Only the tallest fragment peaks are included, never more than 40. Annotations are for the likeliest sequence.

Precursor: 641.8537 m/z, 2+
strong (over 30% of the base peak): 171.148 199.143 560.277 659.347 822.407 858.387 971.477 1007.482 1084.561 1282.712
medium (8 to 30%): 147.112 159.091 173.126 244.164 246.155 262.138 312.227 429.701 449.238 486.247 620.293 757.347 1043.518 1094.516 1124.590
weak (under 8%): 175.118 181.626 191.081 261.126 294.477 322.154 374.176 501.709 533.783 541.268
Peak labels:
y1	147.11
a2	171.15
b2	199.14
y2	262.14
b3	312.23
y8(2+)	429.70
y9(2+)	486.25
y10-H2O(2+)	533.78
y6	620.29
y7	757.35
y8	858.39
y9	971.48
y10	1084.56
Best match: VVLLTHGDSVDK
Estimated probability: 99%
Molecular formula: C56H95N15O19 | Precursor error: -0.0 ppm | Intensity explained: 44% | Cleavages seen: 7 of 11 | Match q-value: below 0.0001 | Protein match: GMP synthase [glutamine-hydrolyzing] (GMPS, P49915) | Protein's organism: Homo sapiens | Precursor neutral mass: 1281.693 Da | Peptide ends: one end was not made by the enzyme | Stretches of unproven order: G7-V10

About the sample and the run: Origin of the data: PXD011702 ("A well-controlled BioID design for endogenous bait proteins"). Origin (species): Homo sapiens. Digestion enzyme: trypsin. For these measurements the instrument was Q Exactive. Peaks come from MaxQuant's processed lists, in which most multiply charged fragments are given as 1+.